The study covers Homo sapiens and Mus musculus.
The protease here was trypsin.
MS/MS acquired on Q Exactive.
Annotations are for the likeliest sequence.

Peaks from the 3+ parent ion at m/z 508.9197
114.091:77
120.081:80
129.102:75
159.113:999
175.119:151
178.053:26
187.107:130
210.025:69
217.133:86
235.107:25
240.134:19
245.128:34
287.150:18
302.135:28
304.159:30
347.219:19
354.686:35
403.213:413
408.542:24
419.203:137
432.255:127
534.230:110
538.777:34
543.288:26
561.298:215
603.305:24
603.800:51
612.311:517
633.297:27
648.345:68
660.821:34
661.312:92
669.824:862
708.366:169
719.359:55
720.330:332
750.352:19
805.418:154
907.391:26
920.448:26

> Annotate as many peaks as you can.
159.113 a2 | 669.824 y10^2 | 612.311 y9^2 | 403.213 y6^2 | 720.330 b6 | 561.298 y4 | 708.366 y5 | 805.418 y6 | 175.119 y1 | 419.203 int. DFR | 187.107 b2 | 432.255 y3 | 534.230 int. DFRD | 661.312 y10-NH3^2 | 217.133 int. PF-CO | 120.081 immonium F | 719.359 y11^2 | 603.800 y9-NH3^2 | 354.686 y5^2 | 538.777 y8^2 | 245.128 int. PF | 660.821 y10-H2O^2 | 304.159 y2 | 302.135 b3 | 543.288 y4-H2O | 920.448 y7 | 408.542 y9^3 | 603.305 y9-H2O^2

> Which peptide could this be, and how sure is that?
1) SVDFRDPFEKER (99%)